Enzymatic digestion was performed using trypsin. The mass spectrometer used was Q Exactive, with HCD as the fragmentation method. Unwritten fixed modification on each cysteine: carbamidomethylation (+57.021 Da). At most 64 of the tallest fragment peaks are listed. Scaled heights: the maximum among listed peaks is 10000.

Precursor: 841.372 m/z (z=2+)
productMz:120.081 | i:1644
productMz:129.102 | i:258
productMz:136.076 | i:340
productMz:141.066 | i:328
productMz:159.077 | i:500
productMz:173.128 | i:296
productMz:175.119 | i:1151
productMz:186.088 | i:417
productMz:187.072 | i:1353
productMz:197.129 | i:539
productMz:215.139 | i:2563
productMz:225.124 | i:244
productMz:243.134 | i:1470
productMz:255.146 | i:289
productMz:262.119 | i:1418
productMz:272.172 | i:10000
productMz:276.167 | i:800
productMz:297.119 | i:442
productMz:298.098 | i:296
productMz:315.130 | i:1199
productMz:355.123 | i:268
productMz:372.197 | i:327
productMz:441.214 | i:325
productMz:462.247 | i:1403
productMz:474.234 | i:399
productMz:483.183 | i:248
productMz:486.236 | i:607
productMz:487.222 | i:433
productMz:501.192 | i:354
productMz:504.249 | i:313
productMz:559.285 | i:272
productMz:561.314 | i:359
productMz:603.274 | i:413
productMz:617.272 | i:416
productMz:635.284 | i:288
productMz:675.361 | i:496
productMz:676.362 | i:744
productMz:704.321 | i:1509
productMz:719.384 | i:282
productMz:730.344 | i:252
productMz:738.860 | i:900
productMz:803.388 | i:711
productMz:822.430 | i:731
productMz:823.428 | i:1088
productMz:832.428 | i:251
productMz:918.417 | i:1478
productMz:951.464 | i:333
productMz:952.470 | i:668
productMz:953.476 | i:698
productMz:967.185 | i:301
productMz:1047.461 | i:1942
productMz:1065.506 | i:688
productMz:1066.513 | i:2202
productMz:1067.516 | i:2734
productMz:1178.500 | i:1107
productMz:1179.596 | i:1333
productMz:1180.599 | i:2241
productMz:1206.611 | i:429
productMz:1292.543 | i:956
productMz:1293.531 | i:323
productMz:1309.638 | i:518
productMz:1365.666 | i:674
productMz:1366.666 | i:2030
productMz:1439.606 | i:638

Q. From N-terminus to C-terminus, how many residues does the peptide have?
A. It has 14 residues.

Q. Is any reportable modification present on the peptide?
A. None.

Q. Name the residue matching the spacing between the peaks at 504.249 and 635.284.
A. Gap 131.035: methionine (M), residue mass 131.040.

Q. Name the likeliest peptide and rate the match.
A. EIFNMEDVTESDPR
Posterior probability: 0.99

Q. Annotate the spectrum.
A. 175.12 y1, 272.17 y2, 474.23 y4, 603.27 y5, 704.32 y6, 803.39 y7, 918.42 y8, 1047.46 y9, 1178.50 y10, 1292.54 y11, 1439.61 y12, 243.13 b2, 504.25 b4, 635.28 b5, 255.15 y2-NH3, 225.12 b2-H2O, 486.24 b4-H2O, 487.22 b4-NH3, 617.27 b5-H2O, 215.14 a2, 262.12 internal FN, 120.08 immonium F

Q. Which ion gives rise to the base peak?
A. The peak at m/z 272.172 is y2: the last 2 residues (PR), charge 1+.

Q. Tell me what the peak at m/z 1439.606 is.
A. The peak at m/z 1439.606 is assigned to y12, which represents the last 12 residues (FNMEDVTESDPR), charge 1+.